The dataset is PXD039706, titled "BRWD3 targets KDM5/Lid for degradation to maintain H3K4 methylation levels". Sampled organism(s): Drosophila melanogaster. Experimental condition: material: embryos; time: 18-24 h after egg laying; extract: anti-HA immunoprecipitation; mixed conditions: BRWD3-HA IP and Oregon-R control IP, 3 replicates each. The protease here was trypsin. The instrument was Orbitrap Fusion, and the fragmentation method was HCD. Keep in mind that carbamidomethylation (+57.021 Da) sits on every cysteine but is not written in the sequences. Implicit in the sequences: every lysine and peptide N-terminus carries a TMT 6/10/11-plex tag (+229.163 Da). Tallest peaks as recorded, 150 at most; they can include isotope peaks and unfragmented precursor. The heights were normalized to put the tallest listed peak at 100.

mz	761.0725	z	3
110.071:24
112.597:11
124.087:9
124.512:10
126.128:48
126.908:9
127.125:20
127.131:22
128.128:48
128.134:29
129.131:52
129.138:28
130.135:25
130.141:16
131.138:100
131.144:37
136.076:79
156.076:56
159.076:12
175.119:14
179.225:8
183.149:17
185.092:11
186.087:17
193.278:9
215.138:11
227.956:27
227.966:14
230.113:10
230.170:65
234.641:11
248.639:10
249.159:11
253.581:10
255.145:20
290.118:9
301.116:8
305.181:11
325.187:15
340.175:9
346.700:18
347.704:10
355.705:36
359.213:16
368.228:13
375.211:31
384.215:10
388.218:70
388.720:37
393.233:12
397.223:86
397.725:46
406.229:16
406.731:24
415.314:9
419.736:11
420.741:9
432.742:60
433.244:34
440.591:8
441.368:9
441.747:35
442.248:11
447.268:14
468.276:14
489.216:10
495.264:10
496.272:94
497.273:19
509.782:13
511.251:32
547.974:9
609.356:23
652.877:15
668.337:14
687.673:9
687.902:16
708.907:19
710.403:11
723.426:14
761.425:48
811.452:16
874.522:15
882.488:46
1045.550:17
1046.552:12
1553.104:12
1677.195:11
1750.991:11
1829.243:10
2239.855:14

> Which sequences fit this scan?
EHITTAYITGSPLNADIVH [99%]

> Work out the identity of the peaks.
110.071 (H immonium); 126.128 (tag reporter); 127.125 (tag reporter); 127.131 (tag reporter); 128.128 (tag reporter); 128.134 (tag reporter); 129.131 (tag reporter); 129.138 (tag reporter); 130.135 (tag reporter); 130.141 (tag reporter); 131.138 (tag reporter); 131.144 (tag reporter); 136.076 (Y immonium); 156.076 (y1); 159.076 (internal TG); 185.092 (internal SP); 186.087 (internal NA); 215.138 (internal IT); 230.170 (tag ion); 248.639 (b2 2+); 255.145 (y2); 301.116 (internal NAD); 305.181 (b3 2+); 325.187 (internal PLN); 346.700 (b4-H2O 2+); 355.705 (b4 2+); 359.213 (b1); 368.228 (y3); 397.223 (b5-H2O 2+); 397.725 (b5-H2O 2+ M+1); 406.229 (b5 2+); 432.742 (b6-H2O 2+); 433.244 (b6-H2O 2+ M+1); 441.747 (b6 2+); 442.248 (b6 2+ M+1); 468.276 (a2); 496.272 (b2); 497.273 (b2 M+1); 511.251 (internal PLNAD); 609.356 (b3); 668.337 (y6); 710.403 (b4); 811.452 (b5); 882.488 (b6); 1045.550 (b7); 1046.552 (b7 M+1)

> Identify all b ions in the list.
b1, b2, b3, b4, b5, b6 and b7.

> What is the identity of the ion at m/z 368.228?
At m/z 368.228 the ion is y3, which denotes the last 3 residues (IVH), charge 1+.

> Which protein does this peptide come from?
FI04720p (Osi15-RA, D0IQ84), residues 206 to 224; it is shared, with other genes numbering 1.

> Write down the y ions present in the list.
y1, y2, y3 and y6.